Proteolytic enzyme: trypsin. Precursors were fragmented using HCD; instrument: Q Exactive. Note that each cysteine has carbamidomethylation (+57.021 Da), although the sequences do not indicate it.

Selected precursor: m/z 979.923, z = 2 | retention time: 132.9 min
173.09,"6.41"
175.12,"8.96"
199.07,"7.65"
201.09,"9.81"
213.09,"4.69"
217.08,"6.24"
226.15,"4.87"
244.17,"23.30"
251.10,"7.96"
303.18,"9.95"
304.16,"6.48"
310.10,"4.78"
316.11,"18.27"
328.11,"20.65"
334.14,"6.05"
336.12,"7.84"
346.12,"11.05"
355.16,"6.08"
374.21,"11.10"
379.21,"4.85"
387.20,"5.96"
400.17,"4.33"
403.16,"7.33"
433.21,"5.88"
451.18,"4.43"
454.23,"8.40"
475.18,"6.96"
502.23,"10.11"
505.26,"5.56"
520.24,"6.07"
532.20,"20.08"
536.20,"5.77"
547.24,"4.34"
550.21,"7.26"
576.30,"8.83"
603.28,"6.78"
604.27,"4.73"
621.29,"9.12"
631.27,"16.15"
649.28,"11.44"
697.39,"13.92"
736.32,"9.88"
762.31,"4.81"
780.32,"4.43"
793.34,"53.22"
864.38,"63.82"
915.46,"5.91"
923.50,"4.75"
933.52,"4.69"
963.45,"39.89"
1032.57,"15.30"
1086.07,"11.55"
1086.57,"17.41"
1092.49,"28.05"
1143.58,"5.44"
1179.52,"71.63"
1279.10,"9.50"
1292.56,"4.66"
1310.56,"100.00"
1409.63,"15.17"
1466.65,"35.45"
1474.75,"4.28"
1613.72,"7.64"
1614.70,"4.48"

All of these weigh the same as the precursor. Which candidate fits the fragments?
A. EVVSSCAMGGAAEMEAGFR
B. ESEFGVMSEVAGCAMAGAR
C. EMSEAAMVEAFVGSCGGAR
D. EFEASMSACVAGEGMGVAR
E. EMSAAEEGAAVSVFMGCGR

Choice B (ESEFGVMSEVAGCAMAGAR). The counts of b and y ions that match are 3 for A, 20 for B, 3 for C, 1 for D and 1 for E.

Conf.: 0.99
Matched peaks: y1 (175.12) | b2-H2O (199.07) | b2 (217.08) | y3 (303.18) | internal FGV (304.16) | b3-H2O (328.11) | internal EFG (334.14) | b3 (346.12) | y4 (374.21) | internal EFGV (433.21) | b4-H2O (475.18) | y5 (505.26) | b5-H2O (532.20) | b5 (550.21) | y6 (576.30) | a6 (621.29) | b6-H2O (631.27) | b6 (649.28) | y7 (736.32) | b7-H2O (762.31) | b7 (780.32) | y8 (793.34) | y9 (864.38) | y10 (963.45) | y11 (1092.49) | y12 (1179.52) | y13-H2O (1292.56) | y13 (1310.56) | y14 (1409.63) | y15 (1466.65) | y16 (1613.72)